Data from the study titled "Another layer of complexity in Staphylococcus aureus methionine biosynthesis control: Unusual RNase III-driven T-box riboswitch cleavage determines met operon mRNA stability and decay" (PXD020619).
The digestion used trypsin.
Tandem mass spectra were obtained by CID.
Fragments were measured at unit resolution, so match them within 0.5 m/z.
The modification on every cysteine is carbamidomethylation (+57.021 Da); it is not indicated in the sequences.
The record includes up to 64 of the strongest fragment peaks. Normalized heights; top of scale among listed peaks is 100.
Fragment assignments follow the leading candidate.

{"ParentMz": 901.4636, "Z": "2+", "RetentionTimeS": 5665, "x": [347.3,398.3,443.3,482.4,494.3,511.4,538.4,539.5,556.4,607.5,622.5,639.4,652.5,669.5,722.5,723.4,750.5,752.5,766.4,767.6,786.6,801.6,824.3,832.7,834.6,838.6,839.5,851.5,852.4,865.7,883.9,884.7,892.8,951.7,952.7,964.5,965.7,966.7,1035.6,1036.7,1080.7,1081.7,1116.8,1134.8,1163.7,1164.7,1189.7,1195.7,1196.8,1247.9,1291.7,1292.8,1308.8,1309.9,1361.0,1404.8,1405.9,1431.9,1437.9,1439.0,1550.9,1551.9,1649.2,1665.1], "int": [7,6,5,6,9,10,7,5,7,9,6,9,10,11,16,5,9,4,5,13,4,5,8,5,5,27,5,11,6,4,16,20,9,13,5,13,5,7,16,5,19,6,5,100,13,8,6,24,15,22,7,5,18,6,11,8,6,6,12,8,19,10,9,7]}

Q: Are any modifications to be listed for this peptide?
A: Yes, modified as follows: a heavy SILAC label on K15.

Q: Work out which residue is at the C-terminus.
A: That is lysine (K).

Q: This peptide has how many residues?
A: The peptide is 15 residues long.

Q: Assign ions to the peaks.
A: {"398.3": "y3 +NEK[+8.0142]", "511.4": "y4 +L", "639.4": "y5 +Q", "767.6": "y6 +Q", "838.6": "y7 +A", "951.7": "y8 +L", "1080.7": "y9 +E", "1195.7": "y10 +D", "1308.8": "y11 +I", "1437.9": "y12 +E", "1550.9": "y13 +L", "1665.1": "y14 +N", "494.3": "b4", "607.5": "b5 +I", "722.5": "b6 +D", "851.5": "b7 +E", "964.5": "b8 +L", "1035.6": "b9 +A", "1163.7": "b10 +Q", "1291.7": "b11 +Q", "1404.8": "b12 +L", "622.5": "y5-17", "750.5": "y6-17", "347.3": "b3-18", "834.6": "b7-17", "892.8": "prec-18^2", "723.4": "b6 13C", "839.5": "y7 13C", "852.4": "b7 13C", "952.7": "y8 13C", "965.7": "b8 13C", "1036.7": "b9 13C", "1081.7": "y9 13C", "1164.7": "b10 13C", "1196.8": "y10 13C", "1292.8": "b11 13C", "1309.9": "y11 13C", "1405.9": "b12 13C", "1439.0": "y12 13C", "1551.9": "y13 13C"}

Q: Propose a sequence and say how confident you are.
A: HNLEIDELAQQLNEK[+8.0142] [very strong]

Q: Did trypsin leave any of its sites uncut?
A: The peptide contains none.

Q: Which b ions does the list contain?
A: b4, b5, b6, b7, b8, b9, b10, b11 and b12.